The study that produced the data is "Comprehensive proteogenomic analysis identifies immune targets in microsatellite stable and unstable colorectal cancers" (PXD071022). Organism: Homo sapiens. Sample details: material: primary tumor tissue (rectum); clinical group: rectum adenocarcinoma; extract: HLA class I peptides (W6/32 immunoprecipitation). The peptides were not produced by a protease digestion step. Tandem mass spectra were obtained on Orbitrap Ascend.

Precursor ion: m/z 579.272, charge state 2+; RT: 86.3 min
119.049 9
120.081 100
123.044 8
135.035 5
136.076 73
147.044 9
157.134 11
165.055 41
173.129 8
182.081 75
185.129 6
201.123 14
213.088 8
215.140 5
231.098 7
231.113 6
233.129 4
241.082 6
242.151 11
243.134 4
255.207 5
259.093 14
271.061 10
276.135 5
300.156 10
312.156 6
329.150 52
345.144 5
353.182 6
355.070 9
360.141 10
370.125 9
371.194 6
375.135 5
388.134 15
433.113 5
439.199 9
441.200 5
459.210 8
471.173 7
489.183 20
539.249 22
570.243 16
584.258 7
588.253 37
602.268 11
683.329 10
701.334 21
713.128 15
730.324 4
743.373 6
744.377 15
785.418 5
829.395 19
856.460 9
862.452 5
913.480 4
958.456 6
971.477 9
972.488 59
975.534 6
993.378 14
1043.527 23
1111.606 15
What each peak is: immonium F (120.08), y1 (182.08), immonium Y (136.08), y2 (329.15), b5 (588.25), b6 (701.33), TEEE internal (489.18), b7 (829.40), b5-H2O (570.24), EEE internal (388.13), b2 (201.12), EE internal (259.09), IQ internal (242.15), TEE internal (360.14), b6-H2O (683.33), y3-H2O (439.20), EEE-H2O internal (370.13), b4 (459.21), a2 (173.13), TE-H2O internal (213.09), TE internal (231.10), EIQ internal (371.19), EIQ-H2O internal (353.18), EE-H2O internal (241.08), b3-H2O (312.16), b8-H2O (958.46), b4-H2O (441.20), EI-CO internal (215.14), QF internal (276.14), EI internal (243.13)
Best match: VTEEEIQFY, 0.99
Formula: C53H76N10O19
Cleavages seen: 6 of 8
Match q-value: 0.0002
Organism: Homo sapiens